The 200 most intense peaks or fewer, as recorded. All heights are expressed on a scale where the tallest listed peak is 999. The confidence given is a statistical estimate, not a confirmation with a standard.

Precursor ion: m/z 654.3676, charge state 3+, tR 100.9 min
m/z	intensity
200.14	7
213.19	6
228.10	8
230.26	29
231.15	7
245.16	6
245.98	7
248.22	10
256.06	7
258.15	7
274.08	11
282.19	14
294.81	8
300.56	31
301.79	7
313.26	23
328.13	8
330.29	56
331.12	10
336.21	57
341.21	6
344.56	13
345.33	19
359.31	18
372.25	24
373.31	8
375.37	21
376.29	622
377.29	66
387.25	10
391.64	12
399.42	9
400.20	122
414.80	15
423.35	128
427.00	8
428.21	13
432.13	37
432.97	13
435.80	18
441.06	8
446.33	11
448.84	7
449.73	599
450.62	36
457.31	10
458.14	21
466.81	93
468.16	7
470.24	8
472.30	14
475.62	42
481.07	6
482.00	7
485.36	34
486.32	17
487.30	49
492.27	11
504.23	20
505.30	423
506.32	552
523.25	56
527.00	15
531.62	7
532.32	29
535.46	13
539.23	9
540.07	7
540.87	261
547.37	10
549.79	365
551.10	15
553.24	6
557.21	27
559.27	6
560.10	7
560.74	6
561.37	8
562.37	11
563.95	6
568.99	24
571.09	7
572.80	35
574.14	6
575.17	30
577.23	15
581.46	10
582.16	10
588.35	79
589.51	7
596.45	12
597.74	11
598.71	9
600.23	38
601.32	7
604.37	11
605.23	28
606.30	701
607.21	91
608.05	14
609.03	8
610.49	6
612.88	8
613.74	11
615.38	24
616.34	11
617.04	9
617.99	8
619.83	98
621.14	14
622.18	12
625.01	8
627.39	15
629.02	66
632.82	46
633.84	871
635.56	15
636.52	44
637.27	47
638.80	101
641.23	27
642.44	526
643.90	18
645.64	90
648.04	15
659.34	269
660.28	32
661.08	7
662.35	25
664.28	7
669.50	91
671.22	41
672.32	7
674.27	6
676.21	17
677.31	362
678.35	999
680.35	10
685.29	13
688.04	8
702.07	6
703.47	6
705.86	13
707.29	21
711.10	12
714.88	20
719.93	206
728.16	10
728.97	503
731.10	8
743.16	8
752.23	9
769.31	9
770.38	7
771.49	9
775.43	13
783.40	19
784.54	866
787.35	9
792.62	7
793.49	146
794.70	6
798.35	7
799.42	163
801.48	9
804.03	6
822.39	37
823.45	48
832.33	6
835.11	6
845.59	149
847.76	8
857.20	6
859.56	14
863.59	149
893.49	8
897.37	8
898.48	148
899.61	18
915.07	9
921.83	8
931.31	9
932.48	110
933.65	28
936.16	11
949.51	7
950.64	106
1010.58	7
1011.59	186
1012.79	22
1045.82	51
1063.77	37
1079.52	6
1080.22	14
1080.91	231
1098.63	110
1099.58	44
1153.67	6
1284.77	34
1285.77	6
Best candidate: (tmt)-GGQQAQVLSWATEK(tmt) (firm, 99%)
Modifications: a TMT 6/10/11-plex tag on the N-terminus and a TMT 6/10/11-plex tag on K14; Chemical formula: C81[13C]8H143N21[15N]2O26; Precursor error: +1.3 ppm; Share of listed intensity explained: 73%; Backbone bonds with an ion: 10 of 13; Residues the ladder does not order: G1-Q4
Annotation: 376.29 [y1]; 505.30 [y2]; 606.30 [y3]; 677.31 [y4]; 863.59 [y5]; 950.64 [y6]; 532.32 [y7²⁺]; 645.64 [y9²⁺]; 600.23 [b4]; 671.22 [b5]; 799.42 [b6]; 400.20 [b6²⁺]; 898.48 [b7]; 449.73 [b7²⁺]; 1011.59 [b8]; 506.32 [b8²⁺]; 1098.63 [b9]; 549.79 [b9²⁺]; 1284.77 [b10]; 678.35 [b11²⁺]; 728.97 [b12²⁺]; 793.49 [b13²⁺]; 487.30 [y2-H2O]; 588.35 [y3-H2O]; 659.34 [y4-H2O]; 932.48 [y6-H2O]; 540.87 [b9-H2O²⁺]; 633.84 [b10-H2O²⁺]; 669.50 [b11-H2O²⁺]; 719.93 [b12-H2O²⁺]; 784.54 [b13-H2O²⁺]; 377.29 [y1 13C]; 589.51 [y3-H2O 13C]; 601.32 [b4 13C]; 607.21 [y3 13C]; 660.28 [y4-H2O 13C]; 672.32 [b5 13C]; 899.61 [b7 13C]; 933.65 [y6-H2O 13C]; 1099.58 [b9 13C]; 1285.77 [b10 13C]

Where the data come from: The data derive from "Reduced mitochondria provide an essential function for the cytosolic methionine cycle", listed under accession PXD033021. Taxon: Paratrimastix pyriformis. Recorded for this sample: material: cells; tmt channels: differential centrifugation subcellular fractions (LOPIT). The digest was prepared with trypsin. Tandem mass spectra were obtained on Orbitrap Fusion by means of CID fragmentation. Fragment masses are of low resolution, good to about 0.5 m/z.